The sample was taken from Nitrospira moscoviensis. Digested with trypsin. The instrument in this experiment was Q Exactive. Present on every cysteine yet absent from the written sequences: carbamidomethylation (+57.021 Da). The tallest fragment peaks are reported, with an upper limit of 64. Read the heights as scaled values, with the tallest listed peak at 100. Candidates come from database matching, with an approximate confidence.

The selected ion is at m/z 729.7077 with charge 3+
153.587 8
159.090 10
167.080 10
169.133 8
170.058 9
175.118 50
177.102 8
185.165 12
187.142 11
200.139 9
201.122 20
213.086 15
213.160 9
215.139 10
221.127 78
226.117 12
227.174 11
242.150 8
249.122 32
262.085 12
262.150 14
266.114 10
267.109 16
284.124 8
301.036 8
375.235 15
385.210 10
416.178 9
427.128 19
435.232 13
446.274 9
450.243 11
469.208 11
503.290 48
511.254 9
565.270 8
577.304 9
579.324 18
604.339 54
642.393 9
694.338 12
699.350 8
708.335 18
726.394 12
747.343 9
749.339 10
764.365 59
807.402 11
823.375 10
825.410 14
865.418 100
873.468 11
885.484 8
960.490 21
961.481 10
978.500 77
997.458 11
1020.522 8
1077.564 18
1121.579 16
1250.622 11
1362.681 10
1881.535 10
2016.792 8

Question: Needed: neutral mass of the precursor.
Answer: It comes to 2186.101 Da, via (m/z − 1.00728) × 3.

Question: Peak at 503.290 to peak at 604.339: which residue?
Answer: The step is 101.049; threonine (T) has residue mass 101.048 and matches it.

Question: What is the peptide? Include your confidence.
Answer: TFYGLSGVGDLVLTCTGALSR (almost certain, 99%)

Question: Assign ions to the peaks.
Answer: 865.418 -> y8, 221.127 -> a2, 978.500 -> y9, 764.365 -> y7, 604.339 -> y6, 175.118 -> y1, 503.290 -> y5, 249.122 -> b2, 960.490 -> y9-H2O, 201.122 -> LS internal, 708.335 -> b7-H2O, 1077.564 -> y10, 375.235 -> y3, 262.150 -> y2, 825.410 -> b8, 262.085 -> TC internal, 185.165 -> LV-CO internal, 807.402 -> b8-H2O, 469.208 -> b4, 187.142 -> LT-CO internal, 997.458 -> b10, 961.481 -> y9-NH3, 215.139 -> LT internal, 1362.681 -> y13, 213.160 -> LV internal, 446.274 -> y4, 747.343 -> y7-NH3, 242.150 -> GAL internal

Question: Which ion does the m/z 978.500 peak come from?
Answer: At m/z 978.500: y9, corresponding to the last 9 residues (LTCTGALSR), charge 1+.